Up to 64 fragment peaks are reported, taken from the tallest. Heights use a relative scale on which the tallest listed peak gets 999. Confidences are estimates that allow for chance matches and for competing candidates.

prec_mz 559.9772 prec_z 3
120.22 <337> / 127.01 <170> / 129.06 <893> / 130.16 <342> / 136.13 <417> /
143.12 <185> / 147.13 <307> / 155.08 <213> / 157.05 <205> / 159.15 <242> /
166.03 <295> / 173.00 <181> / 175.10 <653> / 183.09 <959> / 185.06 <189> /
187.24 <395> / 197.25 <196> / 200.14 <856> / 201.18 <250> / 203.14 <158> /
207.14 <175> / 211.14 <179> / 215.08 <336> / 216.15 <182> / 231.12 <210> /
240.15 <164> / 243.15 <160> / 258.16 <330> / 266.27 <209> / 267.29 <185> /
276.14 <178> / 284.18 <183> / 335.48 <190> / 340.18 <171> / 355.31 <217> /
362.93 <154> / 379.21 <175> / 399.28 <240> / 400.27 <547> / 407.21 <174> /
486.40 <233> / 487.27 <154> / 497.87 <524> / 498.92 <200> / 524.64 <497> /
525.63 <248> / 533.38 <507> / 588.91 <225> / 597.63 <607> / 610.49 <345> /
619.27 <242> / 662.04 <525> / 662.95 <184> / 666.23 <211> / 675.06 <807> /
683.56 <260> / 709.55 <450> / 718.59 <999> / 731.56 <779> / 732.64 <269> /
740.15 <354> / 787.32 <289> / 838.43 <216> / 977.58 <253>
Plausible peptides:
- QNAAVQAVNAHSNILK (doubtful)
- TVQASRRDLENFLK as its M+1 isotope (doubtful)
Measured neutral mass: 1676.910 Da
Peak identities (top candidate): 129.06 y1-H2O+ | 147.13 y1+ | 187.24 y3++ | 215.08 a2+ | 243.15 b2+ | 355.31 y3-H2O+ | 597.63 y11++ | 666.23 b7-NH3+ | 718.59 y14++

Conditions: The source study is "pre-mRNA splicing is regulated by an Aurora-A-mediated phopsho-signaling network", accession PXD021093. Material from Homo sapiens was analysed. Conditions of this sample: strain: U2OS; material: whole cell extract; treatment: paclitaxel (mitotic arrest); dose: 1 µg/ml; time: 18 h; extract: anti-GFP affinity purification, on-bead digest. Cleavage enzyme: trypsin. Instrument of acquisition: Orbitrap Fusion. Low-resolution MS/MS; allow 0.5 m/z on fragment masses.